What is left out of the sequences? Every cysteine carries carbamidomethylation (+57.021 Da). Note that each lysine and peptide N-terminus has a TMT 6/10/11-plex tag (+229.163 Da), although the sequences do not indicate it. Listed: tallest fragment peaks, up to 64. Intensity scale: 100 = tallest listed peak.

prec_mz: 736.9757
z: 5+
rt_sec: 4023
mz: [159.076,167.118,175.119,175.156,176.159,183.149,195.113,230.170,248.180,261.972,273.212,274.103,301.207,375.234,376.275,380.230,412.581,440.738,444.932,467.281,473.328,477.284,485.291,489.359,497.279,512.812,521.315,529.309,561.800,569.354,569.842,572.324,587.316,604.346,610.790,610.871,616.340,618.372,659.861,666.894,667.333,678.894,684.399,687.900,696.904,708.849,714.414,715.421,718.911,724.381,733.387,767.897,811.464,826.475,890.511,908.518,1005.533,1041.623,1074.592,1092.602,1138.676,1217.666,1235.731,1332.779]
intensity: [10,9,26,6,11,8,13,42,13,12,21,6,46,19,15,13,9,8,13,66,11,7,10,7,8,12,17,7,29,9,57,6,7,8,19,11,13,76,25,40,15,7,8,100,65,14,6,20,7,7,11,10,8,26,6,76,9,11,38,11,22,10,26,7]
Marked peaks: y1 +R (175.12), y3 +LS (375.23), y5 +PD (587.32), y7 +PK (1041.62), y7 2+ (521.32), y8 +P (1138.68), y8 2+ (569.84), y8 3+ (380.23), y9 +P (1235.73), y9 2+ (618.37), y9 3+ (412.58), y10 +P (1332.78), y10 2+ (666.89), y10 3+ (444.93), y11 2+ +P (715.42), y11 3+ (477.28), b6 2+ (610.79), b7 2+ +I (667.33), b4-H3PO4 2+ (440.74), b5-H3PO4 2+ (497.28), b6-H3PO4 2+ (561.80), b8-H2O 2+ (708.85), b9-H3PO4 2+ (733.39), int(SAD) (274.10), cleaved tag (230.17)
Candidates, best first:
1) S[+79.9663]KGS[+79.9663]LEITESQSADAEPPPPPKPDLSR (99%)
Modifications: phosphorylation on S1 and phosphorylation on S4; Monoisotopic mass: 3679.8356 Da; Explained intensity: 41%; Bond coverage: 10 of 26; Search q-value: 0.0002; From protein: Palmitoyltransferase ZDHHC5 (ZDHHC5, Q9C0B5); Species: Homo sapiens; Order not fixed by the main ion series: S1-E6, T8-E16, P21-K22, P23-D24, L25-S26

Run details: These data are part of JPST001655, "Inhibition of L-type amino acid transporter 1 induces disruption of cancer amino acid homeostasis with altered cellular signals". Species of origin: Homo sapiens. Protein cleavage by trypsin. Data acquired on Q Exactive.